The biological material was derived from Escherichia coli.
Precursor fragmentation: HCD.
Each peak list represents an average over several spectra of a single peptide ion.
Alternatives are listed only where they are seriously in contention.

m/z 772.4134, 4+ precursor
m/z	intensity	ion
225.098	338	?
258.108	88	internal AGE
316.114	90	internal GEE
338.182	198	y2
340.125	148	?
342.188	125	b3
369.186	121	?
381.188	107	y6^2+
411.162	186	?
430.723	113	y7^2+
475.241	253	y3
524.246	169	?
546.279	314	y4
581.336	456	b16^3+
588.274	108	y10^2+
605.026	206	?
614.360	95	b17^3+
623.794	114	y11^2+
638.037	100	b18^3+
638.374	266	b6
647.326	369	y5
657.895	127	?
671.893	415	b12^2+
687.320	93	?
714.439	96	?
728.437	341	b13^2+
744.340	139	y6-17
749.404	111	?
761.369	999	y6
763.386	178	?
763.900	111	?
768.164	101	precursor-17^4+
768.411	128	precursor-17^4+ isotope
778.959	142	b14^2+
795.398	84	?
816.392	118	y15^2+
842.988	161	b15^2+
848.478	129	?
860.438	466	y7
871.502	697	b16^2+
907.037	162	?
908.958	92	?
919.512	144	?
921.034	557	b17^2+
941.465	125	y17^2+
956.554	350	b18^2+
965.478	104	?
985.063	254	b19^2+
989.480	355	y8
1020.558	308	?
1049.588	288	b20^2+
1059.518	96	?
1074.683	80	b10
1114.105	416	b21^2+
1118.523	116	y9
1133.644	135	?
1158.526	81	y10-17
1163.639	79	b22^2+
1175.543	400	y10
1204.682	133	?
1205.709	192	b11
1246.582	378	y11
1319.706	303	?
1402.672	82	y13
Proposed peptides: {"GQRPAKPLLLMHITQGVAGEEVNTAHYR": "firm"}
Molecular formula: C135H220N42O39S
Intensity explained: 74%
Protein's organism: Escherichia coli
Stretches of unproven order: G1-R3, P4-K6, P7-L10, Y27-R28